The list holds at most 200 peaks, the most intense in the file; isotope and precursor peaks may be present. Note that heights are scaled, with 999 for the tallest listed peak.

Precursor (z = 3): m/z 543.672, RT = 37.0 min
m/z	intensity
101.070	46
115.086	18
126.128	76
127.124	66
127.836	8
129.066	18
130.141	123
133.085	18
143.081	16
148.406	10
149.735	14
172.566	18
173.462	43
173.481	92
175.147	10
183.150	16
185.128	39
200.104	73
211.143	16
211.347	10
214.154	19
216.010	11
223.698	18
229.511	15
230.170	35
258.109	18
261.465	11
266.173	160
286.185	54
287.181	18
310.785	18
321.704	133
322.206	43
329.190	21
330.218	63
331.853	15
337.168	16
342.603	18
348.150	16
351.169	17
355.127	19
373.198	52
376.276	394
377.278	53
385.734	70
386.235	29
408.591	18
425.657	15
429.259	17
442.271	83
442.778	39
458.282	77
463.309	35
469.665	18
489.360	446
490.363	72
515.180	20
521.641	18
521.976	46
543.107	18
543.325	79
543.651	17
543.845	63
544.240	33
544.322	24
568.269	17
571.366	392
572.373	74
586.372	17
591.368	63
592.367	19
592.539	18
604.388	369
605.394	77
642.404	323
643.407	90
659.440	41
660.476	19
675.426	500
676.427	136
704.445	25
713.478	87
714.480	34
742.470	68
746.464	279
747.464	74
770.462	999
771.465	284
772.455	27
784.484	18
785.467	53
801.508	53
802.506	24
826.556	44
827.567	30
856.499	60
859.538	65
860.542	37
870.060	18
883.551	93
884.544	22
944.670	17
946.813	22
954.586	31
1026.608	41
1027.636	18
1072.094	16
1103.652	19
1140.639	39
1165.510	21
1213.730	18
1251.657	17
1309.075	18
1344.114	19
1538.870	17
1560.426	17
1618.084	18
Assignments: 770.462 = b5, 675.426 = y4, 489.360 = y2, 376.276 = y1, 571.366 = b3, 604.388 = y3, 642.404 = b4, 771.465 = b5 iso1, 746.464 = y5, 676.427 = y4 iso1, 130.141 = reporter ion, 883.551 = b6, 643.407 = b4 iso1, 458.282 = b2, 605.394 = y3 iso1, 126.128 = reporter ion, 572.373 = b3 iso1, 747.464 = y5 iso1, 200.104 = int. AQ, 490.363 = y2 iso1, 742.470 = a5, 127.124 = reporter ion, 859.538 = y6, 377.278 = y1 iso1, 101.070 = imm(Q), 185.128 = int. LA, 1140.639 = b9, 860.542 = y6 iso1, 230.170 = whole tag, 954.586 = b7, 258.109 = int. AAD, 115.086 = int. AA-CO, 586.372 = y9 2+, 143.081 = int. AA
Match: (+229.16)-DLLAQLAADIK(+229.16)
Posterior probability: 0.99
Mods: a TMT 6/10/11-plex tag on the N-terminus and a TMT 6/10/11-plex tag on K11; Theoretical neutral mass: 1627.9915 Da; Cleavages seen: 9 of 10; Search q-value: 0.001; Taxon: Chlamydomonas reinhardtii; Order not shown by the fragments: D1-L2

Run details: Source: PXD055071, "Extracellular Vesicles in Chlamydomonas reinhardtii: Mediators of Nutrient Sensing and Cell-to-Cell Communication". The sample derives from Chlamydomonas reinhardtii. Sample conditions: material: extracellular vesicles from culture medium. Enzyme used for proteolysis: trypsin. Spectra were acquired by HCD fragmentation; the instrument was Orbitrap Fusion.